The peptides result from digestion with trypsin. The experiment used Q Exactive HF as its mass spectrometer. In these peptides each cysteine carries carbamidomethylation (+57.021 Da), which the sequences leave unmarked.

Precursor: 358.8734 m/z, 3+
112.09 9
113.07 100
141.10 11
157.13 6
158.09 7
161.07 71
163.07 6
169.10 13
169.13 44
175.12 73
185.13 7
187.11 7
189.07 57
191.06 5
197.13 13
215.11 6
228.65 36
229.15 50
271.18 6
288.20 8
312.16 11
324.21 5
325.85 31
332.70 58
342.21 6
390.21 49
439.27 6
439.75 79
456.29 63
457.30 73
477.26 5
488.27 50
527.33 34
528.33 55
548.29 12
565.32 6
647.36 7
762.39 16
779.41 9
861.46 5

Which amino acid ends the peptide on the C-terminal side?
Arginine, R.

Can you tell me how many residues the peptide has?
It contains 9 residues.

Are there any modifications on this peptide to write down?
None.

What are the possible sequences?
VPVDVAYRR
Est. probability: 99%
Other candidates: none

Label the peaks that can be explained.
imm R-NH3 = 112.09; y(1)-NH3 = 158.09; a(2) = 169.13; y(1) = 175.12; b(2) = 197.13; PVD internal = 312.16; y(8)³⁺ = 325.85; y(5)²⁺ = 332.70; y(6)²⁺ = 390.21; y(7)²⁺ = 439.75; y(3)-NH3 = 477.26; y(8)²⁺ = 488.27; y(4)-NH3 = 548.29; y(4) = 565.32; y(5)-NH3 = 647.36; y(6)-NH3 = 762.39; y(6) = 779.41; y(7)-NH3 = 861.46